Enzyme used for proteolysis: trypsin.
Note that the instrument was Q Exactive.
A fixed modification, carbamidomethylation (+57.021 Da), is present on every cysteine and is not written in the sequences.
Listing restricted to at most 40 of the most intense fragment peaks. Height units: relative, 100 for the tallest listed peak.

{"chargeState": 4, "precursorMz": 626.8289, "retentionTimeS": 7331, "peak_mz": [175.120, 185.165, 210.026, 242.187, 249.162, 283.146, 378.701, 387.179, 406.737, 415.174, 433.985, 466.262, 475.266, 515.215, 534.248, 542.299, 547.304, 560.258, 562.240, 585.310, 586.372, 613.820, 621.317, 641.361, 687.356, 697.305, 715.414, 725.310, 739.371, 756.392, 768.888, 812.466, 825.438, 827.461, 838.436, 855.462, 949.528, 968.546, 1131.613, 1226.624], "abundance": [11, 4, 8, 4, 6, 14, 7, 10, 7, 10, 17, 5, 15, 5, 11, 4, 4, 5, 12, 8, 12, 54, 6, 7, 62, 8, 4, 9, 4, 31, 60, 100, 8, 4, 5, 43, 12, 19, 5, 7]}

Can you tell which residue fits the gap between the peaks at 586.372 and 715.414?
Between the peaks lies a gap of 129.042, matching glutamate (E), for which the residue mass is 129.043.

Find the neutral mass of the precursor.
The neutral mass is 2503.286 Da, from (m/z − 1.00728) × 4.

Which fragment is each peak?
175.120 = y1 +R; 586.372 = y6; 715.414 = y7 +E; 812.466 = y8 +P; 406.737 = y8++; 949.528 = y9 +H; 475.266 = y9++; 585.310 = y11++ +GY; 1226.624 = y12 +G; 613.820 = y12++; 687.356 = y13++ +F; 768.888 = y14++ +Y; 825.438 = y15++ +I; 242.187 = b2 +IK; 542.299 = b5 +ADN; 641.361 = b6 +V; 756.392 = b7 +D; 378.701 = b7++; 855.462 = b8 +V; 968.546 = b9 +I; 1131.613 = b10 +Y; 466.262 = y9-H2O++; 739.371 = b7-NH3; 838.436 = b8-NH3; 827.461 = a8; 415.174 = int. GGYH

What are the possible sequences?
IKADNVDVIYFGGYHPEGGLLAR
How sure: very strong, 99%

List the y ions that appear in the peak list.
y1, y6, y7, y8, y9, y11, y12, y13, y14 and y15.

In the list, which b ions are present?
b2, b5, b6, b7, b8, b9 and b10.

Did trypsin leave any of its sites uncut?
1: after K2.